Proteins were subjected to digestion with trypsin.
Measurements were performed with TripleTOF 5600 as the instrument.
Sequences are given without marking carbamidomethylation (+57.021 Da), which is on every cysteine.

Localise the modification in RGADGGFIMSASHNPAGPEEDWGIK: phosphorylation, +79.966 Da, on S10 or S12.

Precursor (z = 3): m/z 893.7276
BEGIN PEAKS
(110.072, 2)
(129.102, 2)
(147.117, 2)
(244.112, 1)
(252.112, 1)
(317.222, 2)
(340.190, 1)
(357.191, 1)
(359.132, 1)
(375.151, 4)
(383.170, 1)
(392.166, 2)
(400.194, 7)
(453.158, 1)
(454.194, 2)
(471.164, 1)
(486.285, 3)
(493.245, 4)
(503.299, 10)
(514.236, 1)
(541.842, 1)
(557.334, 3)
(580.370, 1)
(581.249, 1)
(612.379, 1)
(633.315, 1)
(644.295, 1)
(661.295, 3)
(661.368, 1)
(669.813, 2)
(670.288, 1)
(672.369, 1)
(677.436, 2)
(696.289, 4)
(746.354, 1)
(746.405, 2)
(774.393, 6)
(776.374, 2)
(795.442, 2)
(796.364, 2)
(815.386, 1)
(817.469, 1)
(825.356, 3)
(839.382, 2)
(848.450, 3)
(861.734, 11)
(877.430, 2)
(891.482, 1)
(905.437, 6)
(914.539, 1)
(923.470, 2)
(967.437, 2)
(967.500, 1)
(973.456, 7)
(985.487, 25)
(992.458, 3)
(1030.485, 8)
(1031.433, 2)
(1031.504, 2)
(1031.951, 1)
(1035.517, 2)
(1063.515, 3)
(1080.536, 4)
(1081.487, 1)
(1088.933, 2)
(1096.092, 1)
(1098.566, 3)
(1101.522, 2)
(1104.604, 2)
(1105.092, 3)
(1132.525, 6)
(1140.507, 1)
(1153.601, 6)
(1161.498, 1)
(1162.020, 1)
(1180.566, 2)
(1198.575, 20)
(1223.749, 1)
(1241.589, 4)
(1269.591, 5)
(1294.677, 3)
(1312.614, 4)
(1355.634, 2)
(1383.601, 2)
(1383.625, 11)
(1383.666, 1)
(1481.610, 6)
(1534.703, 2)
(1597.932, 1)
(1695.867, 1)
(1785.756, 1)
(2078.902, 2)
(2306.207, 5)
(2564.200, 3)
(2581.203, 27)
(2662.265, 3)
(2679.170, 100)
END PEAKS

Looking at b10 at 992.458 and b11 at 1063.515, the match is with S12, not with S10. S12 bears the modification, and the peptide is RGADGGFIMSAS[+79.9663]HNPAGPEEDWGIK.

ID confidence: 98%
Peak assignments: 110.072 imm H; 129.102 y1-H2O; 317.222 y3; 357.191 internal WGI; 383.170 b4-NH3; 400.194 b4; 503.299 y4; 514.236 b6; 633.315 a7; 661.295 b7; 774.393 b8; 776.374 b16-H3PO4++; 825.356 b16++; 877.430 a9; 905.437 b9; 973.456 y8; 992.458 b10; 1030.485 y9; 1031.433 b20++; 1063.515 b11; 1088.933 b21++; 1101.522 y10; 1132.525 b12-H3PO4; 1140.507 y21++; 1161.498 b23-H3PO4++; 1180.566 y11-H2O; 1198.575 y11; 1269.591 b13-H3PO4; 1312.614 y12; 1383.625 b14-H3PO4; 1481.610 b14; 1785.756 b18-H2O; 2078.902 b21-H3PO4; 2679.170 p